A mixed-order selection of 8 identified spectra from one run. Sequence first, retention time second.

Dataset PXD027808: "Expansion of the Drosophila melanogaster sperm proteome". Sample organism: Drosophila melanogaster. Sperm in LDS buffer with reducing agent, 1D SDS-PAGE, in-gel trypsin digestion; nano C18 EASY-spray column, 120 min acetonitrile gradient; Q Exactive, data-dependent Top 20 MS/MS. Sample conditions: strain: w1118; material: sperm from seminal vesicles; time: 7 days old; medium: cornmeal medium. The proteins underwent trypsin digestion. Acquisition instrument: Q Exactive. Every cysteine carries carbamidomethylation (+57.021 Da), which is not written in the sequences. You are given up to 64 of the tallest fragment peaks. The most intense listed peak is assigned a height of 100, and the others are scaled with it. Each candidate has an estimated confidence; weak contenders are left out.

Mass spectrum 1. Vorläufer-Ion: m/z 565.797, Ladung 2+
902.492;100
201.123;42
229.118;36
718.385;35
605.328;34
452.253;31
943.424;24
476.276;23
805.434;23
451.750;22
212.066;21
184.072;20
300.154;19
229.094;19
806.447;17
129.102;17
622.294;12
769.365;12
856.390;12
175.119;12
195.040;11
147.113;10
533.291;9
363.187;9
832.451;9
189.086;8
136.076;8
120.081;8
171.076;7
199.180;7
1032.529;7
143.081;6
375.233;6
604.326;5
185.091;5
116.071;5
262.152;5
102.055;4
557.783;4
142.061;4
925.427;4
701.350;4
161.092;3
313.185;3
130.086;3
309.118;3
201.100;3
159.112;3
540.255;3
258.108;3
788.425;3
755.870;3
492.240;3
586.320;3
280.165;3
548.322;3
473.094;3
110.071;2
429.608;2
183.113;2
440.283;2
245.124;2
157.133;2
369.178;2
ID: NNPSLETISR - probable
Assigned peaks:
- Imm-E, 102.055
- y1, 175.119
- a2, 201.100
- b2-17, 212.066
- b2, 229.094
- y2-17, 245.124
- y2, 262.152
- b3-17, 309.118
- y3, 375.233
- y8^2+, 451.750
- y4, 476.276
- y5, 605.328
- y7-17, 788.425
- y7, 805.434
- y8, 902.492
Apparently also in the isolation window: STSSFSCLSR, charge 2, m/z 566.26; its peaks: b2 189.086, y5 622.294, y6 769.365, y7 856.390, y8 943.424
Retention time: 42.5 min

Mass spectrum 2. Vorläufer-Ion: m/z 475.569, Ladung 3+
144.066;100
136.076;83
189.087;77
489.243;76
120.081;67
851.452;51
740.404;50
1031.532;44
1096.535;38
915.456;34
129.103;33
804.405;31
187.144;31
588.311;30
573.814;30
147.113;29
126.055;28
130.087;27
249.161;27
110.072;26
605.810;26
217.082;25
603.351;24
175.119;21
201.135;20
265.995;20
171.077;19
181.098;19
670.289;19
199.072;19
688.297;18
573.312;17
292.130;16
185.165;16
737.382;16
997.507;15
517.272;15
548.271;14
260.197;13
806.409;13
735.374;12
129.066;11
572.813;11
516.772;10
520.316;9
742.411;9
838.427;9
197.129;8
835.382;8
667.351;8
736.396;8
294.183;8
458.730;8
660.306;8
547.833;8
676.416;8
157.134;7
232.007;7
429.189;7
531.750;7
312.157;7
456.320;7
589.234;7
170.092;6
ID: DTLYQHM(+15.99)LM(+15.99)IK - secure
Assigned peaks:
- Imm-H, 110.072
- y1-18, 129.103
- y1-17, 130.087
- Imm-Y, 136.076
- y1, 147.113
- a2, 189.087
- b2-18, 199.072
- b2, 217.082
- y2, 260.197
- b3-18, 312.157
- int. YQH, 429.189
- y4-64, 456.320
- y4, 520.316
- y8^2+, 548.271
- y5-64, 603.351
- y5, 667.351
- y6, 804.405
- y8-64, 1031.532
Apparently also in the isolation window: SHGGYSVFVGAGER, charge 3, m/z 474.90; its peaks: y1 175.119, y5 489.243, y6 588.311, b6 589.234, y7 735.374
Retention time: 52.3 min

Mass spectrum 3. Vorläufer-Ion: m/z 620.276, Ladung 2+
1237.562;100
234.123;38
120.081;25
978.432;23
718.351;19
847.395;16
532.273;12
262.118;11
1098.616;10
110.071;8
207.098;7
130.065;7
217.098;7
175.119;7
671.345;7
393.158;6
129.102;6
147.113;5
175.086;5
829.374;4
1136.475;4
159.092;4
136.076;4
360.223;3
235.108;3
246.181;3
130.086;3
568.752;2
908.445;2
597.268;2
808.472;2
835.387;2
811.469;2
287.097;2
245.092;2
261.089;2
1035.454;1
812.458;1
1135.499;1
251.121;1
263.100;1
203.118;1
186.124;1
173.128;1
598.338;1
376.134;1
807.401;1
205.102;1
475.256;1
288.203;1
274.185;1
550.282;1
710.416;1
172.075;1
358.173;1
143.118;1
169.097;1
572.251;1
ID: NFMEWGDNVK - secure
Assigned peaks:
- Imm-F, 120.081
- y1-18, 129.102
- y1-17, 130.086
- y1, 147.113
- Imm-W, 159.092
- a2, 234.123
- b2-17, 245.092
- y2, 246.181
- int. ME, 261.089
- b2, 262.118
- int. GDN, 287.097
- y3, 360.223
- b3-17, 376.134
- b3, 393.158
- y4, 475.256
- y5, 532.273
- y6, 718.351
- y7, 847.395
- y8, 978.432
Retention time: 65.8 min

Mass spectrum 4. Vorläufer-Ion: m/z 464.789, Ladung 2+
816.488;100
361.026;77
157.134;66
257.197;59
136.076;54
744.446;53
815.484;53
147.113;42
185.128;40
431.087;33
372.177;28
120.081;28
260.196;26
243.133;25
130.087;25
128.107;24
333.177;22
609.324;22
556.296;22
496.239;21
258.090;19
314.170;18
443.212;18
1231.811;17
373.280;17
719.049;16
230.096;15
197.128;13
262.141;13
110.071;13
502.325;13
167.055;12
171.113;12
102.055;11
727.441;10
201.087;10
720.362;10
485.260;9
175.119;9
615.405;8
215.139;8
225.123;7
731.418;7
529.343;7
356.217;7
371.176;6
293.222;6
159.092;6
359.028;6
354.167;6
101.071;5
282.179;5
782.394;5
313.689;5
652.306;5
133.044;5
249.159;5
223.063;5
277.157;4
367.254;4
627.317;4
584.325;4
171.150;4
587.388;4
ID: IAELEILK - secure
Assigned peaks:
- Imm-E, 102.055
- y1-17, 130.087
- y1, 147.113
- a2, 157.134
- b2, 185.128
- y2, 260.196
- b3, 314.170
- int. ELE-18, 354.167
- int. LEI, 356.217
- int. ELE, 372.177
- y3, 373.280
- int. AELE, 443.212
- int. ELEI, 485.260
- y4, 502.325
- b5, 556.296
- y5, 615.405
- y6, 744.446
- y7, 815.484
Retention time: 62.7 min

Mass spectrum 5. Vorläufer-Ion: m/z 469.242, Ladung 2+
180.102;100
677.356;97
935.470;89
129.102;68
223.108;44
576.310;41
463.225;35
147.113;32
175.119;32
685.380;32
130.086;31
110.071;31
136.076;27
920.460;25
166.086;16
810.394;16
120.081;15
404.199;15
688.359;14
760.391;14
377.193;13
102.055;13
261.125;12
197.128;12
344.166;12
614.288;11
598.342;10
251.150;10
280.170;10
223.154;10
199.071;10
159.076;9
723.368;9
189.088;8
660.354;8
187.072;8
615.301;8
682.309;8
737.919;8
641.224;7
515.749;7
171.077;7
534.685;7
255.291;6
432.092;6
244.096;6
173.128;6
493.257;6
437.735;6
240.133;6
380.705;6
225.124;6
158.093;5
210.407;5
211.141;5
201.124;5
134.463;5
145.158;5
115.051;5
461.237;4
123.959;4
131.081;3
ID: LM(+15.99)TLSNSR - secure
Assigned peaks:
- y1-17, 158.093
- y1, 175.119
- b2-64, 197.128
- b2, 261.125
- b3-18, 344.166
- y4, 463.225
- y5, 576.310
- y6, 677.356
- y7-64, 760.391
Retention time: 30.3 min

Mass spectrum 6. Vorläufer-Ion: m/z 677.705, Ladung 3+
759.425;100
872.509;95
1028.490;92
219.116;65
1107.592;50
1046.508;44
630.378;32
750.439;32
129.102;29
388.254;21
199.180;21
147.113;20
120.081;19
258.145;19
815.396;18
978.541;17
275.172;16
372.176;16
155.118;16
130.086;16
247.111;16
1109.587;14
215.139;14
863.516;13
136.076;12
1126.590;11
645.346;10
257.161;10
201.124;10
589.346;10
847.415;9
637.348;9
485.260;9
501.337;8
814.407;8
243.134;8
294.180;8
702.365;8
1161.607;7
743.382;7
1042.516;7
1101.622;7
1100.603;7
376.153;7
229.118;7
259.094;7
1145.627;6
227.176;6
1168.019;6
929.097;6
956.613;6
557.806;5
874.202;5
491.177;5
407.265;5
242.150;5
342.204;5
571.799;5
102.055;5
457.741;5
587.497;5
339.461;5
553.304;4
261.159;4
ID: QAIKFEDVDILEELLQK - secure
Assigned peaks:
- Imm-E, 102.055
- Imm-F, 120.081
- y1-18, 129.102
- y1-17, 130.086
- y1, 147.113
- int. IL-28, 199.180
- int. DI-28, 201.124
- int. LE-28, 215.139
- int. IL, 227.176
- int. DI, 229.118
- int. LQ, 242.150
- int. LE, 243.134
- y2-18, 257.161
- y2-17, 258.145
- int. EE, 259.094
- y2, 275.172
- int. DIL, 342.204
- int. LEE, 372.176
- y3, 388.254
- b8-17^2+, 457.741
- int. ILEE, 485.260
- y4, 501.337
- b10-17^2+, 571.799
- y5, 630.378
- y6, 759.425
- b7-18, 814.407
- b7-17, 815.396
- y7, 872.509
- b9-18, 1028.490
- b9, 1046.508
- y9, 1100.603
Apparently also in the isolation window: M(+15.99)VEDILTEIFK, charge 2, m/z 677.35; its peaks: b2 247.111, y2 294.180, b3 376.153, y3 407.265, b4 491.177, y6 750.439, y7 863.516, y9 1107.592
Retention time: 92.4 min

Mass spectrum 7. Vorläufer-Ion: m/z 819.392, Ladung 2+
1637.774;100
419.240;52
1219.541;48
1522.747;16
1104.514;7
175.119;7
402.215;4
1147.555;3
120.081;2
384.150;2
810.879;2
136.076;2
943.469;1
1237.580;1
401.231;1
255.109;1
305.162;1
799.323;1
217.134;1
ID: DREFFYVFDPFR - secure
Assigned peaks:
- Imm-F, 120.081
- Imm-Y, 136.076
- y1, 175.119
- b2-17, 255.109
- y2-17, 305.162
- b3-17, 384.150
- y3-18, 401.231
- y3-17, 402.215
- y3, 419.240
- precursor-17^2+, 810.879
- y7, 943.469
- b8, 1104.514
- b9, 1219.541
- y11, 1522.747
- precursor, 1637.774
Retention time: 92.4 min

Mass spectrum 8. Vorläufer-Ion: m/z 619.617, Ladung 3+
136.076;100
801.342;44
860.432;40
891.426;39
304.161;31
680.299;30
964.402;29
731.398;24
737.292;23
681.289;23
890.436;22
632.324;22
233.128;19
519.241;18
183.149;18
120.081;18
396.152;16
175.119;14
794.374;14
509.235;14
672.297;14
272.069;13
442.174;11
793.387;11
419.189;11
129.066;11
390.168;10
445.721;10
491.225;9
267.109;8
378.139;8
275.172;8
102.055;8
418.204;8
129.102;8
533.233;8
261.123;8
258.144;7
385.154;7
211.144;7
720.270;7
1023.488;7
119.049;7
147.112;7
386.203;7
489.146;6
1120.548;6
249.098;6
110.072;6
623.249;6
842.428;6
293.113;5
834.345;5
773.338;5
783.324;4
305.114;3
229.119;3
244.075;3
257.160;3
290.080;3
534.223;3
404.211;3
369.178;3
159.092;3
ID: ECLGYNPYEVLDEQK - secure
Assigned peaks:
- a1, 102.055
- y1-18, 129.102
- Imm-Y, 136.076
- y1, 147.112
- y2-18, 257.160
- y2-17, 258.144
- b2-18, 272.069
- y2, 275.172
- b2, 290.080
- b3-18, 385.154
- y3-18, 386.203
- int. PYE, 390.168
- y3, 404.211
- b4-18, 442.174
- y4, 519.241
- b5, 623.249
- y5, 632.324
- b6-17, 720.270
- y6, 731.398
- b6, 737.292
- b7, 834.345
- y7-18, 842.428
- y7, 860.432
- y8, 1023.488
- y9, 1120.548
Retention time: 70.0 min